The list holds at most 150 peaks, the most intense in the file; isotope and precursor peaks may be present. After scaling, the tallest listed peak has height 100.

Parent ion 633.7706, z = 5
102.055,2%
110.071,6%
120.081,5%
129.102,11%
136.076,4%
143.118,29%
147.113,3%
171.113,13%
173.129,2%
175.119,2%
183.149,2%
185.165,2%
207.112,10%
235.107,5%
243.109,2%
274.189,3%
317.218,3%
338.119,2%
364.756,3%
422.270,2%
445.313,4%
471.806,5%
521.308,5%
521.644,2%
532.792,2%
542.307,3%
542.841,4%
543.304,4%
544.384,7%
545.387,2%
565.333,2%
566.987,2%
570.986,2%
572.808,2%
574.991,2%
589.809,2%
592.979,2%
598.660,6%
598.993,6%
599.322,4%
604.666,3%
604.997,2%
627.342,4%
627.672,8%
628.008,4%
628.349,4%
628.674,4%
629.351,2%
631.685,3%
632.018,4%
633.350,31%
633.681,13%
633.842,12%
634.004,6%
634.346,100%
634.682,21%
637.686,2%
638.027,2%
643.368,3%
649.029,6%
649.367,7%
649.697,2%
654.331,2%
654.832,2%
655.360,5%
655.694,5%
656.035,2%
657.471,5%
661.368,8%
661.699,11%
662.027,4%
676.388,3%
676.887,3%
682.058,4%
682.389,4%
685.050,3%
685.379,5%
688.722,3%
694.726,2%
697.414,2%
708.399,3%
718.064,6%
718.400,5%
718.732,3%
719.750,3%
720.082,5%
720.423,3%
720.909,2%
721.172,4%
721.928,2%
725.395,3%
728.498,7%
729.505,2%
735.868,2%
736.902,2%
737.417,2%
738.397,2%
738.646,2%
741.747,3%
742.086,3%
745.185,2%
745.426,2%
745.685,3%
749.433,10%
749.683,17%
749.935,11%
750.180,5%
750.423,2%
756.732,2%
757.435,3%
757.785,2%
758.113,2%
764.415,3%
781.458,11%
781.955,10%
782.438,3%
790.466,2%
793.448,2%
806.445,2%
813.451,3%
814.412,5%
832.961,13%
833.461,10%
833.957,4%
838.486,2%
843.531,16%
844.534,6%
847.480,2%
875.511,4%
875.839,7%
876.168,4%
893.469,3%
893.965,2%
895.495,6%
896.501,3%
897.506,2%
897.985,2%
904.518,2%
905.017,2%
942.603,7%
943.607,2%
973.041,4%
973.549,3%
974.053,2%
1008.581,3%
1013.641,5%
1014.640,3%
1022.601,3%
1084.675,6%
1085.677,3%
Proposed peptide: AVNGAKPGSIILVHDIHASTVAAVDAIVKGLK - confident
Modifications: none
Theoretical neutral mass: 3163.8081 Da
Precursor mass error: +2.7 ppm
Backbone bonds with an ion: 22 of 31
From protein: Polysaccharide deacetylase (Amuc_1500, B2UL49)
Protein positions: 229-260
Neutral mass: 3163.817 Da
Assigned peaks:
y1	147.113
y3	317.218
y4	445.313
y5	544.384
y6	657.471
y7	728.498
y7++	364.756
y8	843.531
y8++	422.270
y9	942.603
y9++	471.806
y10	1013.641
y11	1084.675
y11++	542.841
y15++	721.928
y16++	790.466
y18++	904.518
y19++	973.041
y19+++	649.029
y20++	1022.601
y20+++	682.058
y21+++	719.750
y22+++	757.435
y26+++	875.511
b2	171.113
b10	895.495
b11	1008.581
b15++	736.902
b16++	793.448
b17+++	574.991
b19+++	627.672
b20+++	661.368
b22+++	718.064
b23+++	741.747
y1-H2O	129.102
y16-H2O++	781.458
y17-NH3++	838.486
b9-H2O	764.415
a2	143.118
int. NGA	243.109
imm H	110.071
y5 13C	545.387
b19+++ 13C	628.008
y19+++ 13C	649.367
y19+++ 13C2	649.697
b20+++ 13C	661.699
y20+++ 13C	682.389
b22+++ 13C	718.400
b22+++ 13C2	718.732
y21+++ 13C	720.082
y21+++ 13C2	720.423
y7 13C	729.505
b23+++ 13C	742.086
y16-H2O++ 13C	781.955
y8 13C	844.534
y26+++ 13C	875.839
y26+++ 13C2	876.168
b10 13C	896.501
b10 13C2	897.506
y18++ 13C	905.017
y9 13C	943.607
y19++ 13C	973.549
y19++ 13C2	974.053
y10 13C	1014.640
y11 13C	1085.677

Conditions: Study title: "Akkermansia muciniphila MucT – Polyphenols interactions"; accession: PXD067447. The specimen is from Akkermansia muciniphila ATCC BAA-835. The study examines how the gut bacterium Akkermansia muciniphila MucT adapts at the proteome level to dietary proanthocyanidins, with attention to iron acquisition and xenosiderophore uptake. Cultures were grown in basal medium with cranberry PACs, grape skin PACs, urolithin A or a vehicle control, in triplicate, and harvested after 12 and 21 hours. Recorded for this sample: strain: MucT (ATCC BAA-835); material: cells; medium: basal medium; treatment: vehicle control; time: 21 h. The peptides come from proteins digested with trypsin. Mass spectrometer Orbitrap Exploris 480, fragmentation HCD.